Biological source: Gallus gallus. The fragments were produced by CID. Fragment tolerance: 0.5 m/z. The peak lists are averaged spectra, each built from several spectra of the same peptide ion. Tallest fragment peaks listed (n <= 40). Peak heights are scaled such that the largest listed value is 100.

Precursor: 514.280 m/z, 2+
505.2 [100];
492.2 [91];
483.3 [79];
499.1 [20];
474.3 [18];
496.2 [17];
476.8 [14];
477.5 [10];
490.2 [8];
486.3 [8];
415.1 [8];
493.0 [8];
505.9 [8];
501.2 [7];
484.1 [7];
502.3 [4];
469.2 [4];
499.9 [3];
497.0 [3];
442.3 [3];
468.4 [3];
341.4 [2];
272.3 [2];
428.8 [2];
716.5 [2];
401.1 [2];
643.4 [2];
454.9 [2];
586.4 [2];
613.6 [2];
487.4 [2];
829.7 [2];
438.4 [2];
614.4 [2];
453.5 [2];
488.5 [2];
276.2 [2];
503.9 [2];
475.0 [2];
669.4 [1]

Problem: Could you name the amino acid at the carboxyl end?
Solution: Arginine [R].

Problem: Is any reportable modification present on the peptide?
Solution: The answer is no.

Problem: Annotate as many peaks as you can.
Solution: 272.3 [y(2)] | 499.1 [y(5)] | 643.4 [b(7)] | 505.2 [p-H2O++]

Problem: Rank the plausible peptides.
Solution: QALESGGLPR - 95%

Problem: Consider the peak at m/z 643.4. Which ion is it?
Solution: mz=643.4; ion=b(7); description=the first 7 residues (QALESGG), charge 1+

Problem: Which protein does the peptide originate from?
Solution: Tudor domain-containing protein 3 (TDRD3, Q5ZMS6), residues 437 to 446.